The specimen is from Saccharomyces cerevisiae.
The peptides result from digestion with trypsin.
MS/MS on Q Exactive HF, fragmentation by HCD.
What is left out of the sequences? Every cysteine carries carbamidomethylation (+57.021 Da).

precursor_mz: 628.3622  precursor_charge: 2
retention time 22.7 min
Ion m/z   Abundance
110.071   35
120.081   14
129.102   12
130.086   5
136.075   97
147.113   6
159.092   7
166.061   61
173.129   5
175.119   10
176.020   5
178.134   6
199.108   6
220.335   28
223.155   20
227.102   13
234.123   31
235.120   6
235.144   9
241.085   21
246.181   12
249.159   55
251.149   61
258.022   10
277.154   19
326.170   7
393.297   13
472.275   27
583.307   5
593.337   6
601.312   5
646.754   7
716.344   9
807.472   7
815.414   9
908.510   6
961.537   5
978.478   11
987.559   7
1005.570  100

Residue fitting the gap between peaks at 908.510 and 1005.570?
The gap equals 97.060 and corresponds to proline (P), which has a residue mass of 97.053.

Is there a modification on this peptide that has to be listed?
No, nothing to report.

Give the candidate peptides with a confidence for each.
IHPTTIITGFR, 0.99

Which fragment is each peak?
110.071 = imm. H, 120.081 = imm. F, 175.119 = y1, 223.155 = a2, 251.149 = b2, 593.337 = y5, 807.472 = y7, 908.510 = y8, 987.559 = y9-H2O, 1005.570 = y9

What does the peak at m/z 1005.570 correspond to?
It is y9 at m/z 1005.570: the last 9 residues (PTTIITGFR), charge 1+.